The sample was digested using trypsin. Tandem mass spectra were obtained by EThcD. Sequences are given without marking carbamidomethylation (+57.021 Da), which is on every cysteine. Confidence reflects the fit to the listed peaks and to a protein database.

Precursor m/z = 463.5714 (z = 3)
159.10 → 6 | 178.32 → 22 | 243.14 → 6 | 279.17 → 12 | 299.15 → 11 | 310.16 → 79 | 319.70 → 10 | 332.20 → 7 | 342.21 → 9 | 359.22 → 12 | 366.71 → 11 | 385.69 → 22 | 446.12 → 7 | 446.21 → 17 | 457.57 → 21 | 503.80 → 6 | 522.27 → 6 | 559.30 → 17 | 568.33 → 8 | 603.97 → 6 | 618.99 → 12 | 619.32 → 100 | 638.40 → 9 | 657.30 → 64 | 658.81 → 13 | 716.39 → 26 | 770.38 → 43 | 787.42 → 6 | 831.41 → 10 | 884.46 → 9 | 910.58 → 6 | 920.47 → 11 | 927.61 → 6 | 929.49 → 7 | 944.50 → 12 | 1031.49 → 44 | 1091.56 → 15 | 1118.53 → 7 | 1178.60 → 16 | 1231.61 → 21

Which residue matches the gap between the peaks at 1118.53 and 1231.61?
Taking the difference yields 113.08, in agreement with leucine or isoleucine (L/I), residue mass 113.08.

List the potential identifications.
HGSFLDLPM[Oxidation]SIR 0.99

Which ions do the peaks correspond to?
ion	m/z
z1	159.10
c3	299.15
y5++	310.16
z3	359.22
y6++	366.71
b7++	385.69
c4	446.21
prec-H2O+++	457.57
y4	522.27
c5	559.30
y5	619.32
b6	657.30
z6	716.39
b7	770.38
z7	831.41
c8	884.46
z8	944.50
c9	1031.49
z9	1091.56
c10	1118.53
z10	1178.60
c11	1231.61

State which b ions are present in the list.
b6 and b7.

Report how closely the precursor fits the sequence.
The error is +0.4 ppm, given a calculated m/z of 463.5712.

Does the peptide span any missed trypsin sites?
No, none.